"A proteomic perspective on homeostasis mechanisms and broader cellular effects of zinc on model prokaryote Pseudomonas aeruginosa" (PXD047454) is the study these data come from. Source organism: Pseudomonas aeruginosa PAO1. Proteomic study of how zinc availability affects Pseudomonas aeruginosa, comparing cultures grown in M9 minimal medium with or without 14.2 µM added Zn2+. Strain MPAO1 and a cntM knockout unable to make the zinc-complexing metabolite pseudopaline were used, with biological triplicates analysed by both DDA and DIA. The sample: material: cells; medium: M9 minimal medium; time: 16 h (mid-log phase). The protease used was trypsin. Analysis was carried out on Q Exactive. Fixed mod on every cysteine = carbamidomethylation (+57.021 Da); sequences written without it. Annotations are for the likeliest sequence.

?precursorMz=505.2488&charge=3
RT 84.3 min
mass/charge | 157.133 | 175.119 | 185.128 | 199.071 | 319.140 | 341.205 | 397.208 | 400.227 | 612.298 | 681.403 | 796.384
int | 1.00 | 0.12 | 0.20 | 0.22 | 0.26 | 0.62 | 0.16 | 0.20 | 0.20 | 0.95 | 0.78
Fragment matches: 397.21 y3 +SYK, 612.30 y5 +TN, 796.38 y7 +PS, 185.13 b2 +AL, 157.13 a2, 319.14 int. NGF
Shortlist:
* ALNGFTNPSTNSYK: 90%
Chemical formula: C66H100N18O23
Intensity explained: 55%
Bond coverage: 4 of 13
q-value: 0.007
Protein match: Glutamine synthetase (glnA, Q9HU65)
Observed mass: 1512.725 Da
Order taken from the database: A1-L2, N3-N7, P8-S9, T10-N11, S12-K14